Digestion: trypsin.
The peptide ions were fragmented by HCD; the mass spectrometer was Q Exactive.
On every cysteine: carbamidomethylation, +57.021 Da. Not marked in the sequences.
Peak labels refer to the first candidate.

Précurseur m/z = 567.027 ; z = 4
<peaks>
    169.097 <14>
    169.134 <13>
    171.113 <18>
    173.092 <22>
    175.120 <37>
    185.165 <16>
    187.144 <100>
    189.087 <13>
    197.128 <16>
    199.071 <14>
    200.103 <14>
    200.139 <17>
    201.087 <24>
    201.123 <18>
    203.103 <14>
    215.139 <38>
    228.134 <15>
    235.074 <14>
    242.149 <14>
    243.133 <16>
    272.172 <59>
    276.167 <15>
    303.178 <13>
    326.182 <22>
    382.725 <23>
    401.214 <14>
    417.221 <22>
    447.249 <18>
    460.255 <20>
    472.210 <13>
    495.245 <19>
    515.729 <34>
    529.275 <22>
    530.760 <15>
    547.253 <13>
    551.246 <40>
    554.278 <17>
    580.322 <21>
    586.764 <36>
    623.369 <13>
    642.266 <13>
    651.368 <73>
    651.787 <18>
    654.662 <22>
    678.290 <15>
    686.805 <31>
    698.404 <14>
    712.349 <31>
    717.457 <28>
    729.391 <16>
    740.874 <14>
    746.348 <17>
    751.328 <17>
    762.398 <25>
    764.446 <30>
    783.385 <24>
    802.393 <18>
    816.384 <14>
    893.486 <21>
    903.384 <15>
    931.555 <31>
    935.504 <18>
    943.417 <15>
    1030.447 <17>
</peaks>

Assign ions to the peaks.
175.120 (y1 +R), 417.221 (y4 +GQG), 554.278 (y5 +H), 712.349 (y7 +GT), 783.385 (y8 +A), 943.417 (y9 +C), 472.210 (y9++), 1030.447 (y10 +S), 515.729 (y10++), 551.246 (y11++ +A), 586.764 (y12++ +A), 686.805 (y14++ +AE), 751.328 (y15++ +E), 580.322 (b6), 651.368 (b7 +A), 326.182 (b7++), 764.446 (b8 +L), 382.725 (b8++), 893.486 (b9 +E), 447.249 (b9++), 678.290 (y14-NH3++)

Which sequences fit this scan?
GRPTPAALEAEAASCAGTHGQGR [0.99]